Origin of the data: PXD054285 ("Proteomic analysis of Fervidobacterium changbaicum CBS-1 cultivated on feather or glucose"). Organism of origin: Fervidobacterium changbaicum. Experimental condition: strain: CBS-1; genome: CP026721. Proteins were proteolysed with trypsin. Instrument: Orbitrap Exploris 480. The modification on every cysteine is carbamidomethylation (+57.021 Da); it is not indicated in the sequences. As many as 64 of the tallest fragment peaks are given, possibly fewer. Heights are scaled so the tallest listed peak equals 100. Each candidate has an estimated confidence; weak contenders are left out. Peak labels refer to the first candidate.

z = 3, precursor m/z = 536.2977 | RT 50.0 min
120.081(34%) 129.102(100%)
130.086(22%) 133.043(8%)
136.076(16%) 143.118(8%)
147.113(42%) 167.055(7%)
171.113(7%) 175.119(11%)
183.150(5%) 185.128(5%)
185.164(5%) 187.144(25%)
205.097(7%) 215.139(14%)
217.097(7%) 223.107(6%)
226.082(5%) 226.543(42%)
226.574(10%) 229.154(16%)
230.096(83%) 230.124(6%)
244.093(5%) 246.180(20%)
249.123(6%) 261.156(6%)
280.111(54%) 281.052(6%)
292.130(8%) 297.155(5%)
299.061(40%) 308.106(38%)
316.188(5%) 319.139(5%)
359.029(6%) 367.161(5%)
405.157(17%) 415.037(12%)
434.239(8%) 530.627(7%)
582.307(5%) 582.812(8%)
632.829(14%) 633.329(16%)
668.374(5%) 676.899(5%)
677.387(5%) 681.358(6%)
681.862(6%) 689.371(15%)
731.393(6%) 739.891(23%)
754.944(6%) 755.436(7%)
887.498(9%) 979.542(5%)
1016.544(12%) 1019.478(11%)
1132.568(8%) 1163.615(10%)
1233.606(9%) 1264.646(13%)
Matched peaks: 147.113 is y1 | 246.180 is y2 | 887.498 is y7 | 1016.544 is y8 | 1163.615 is y9 | 582.307 is y9++ | 1264.646 is y10 | 632.829 is y10++ | 689.371 is y11++ | 739.891 is y12++ | 681.358 is b11++ | 129.102 is y1-H2O | 130.086 is y1-NH3 | 229.154 is y2-NH3 | 731.393 is y12-NH3++ | 530.627 is prec-NH3+++ | 316.188 is TLT internal | 120.081 is F immonium | 582.812 is y9++ 13C | 633.329 is y10++ 13C | 681.862 is b11++ 13C
What it could be:
  KTLTFEELRNEVK (prob. 99%)
Elemental formula: C71H119N19O23
Theoretical neutral mass: 1605.8726 Da
Bonds covered: 8 of 12
From protein: [FeFe] hydrogenase H-cluster radical SAM maturase HydG (CBS1_09590, A0ABX5QU18)
Location: 115-127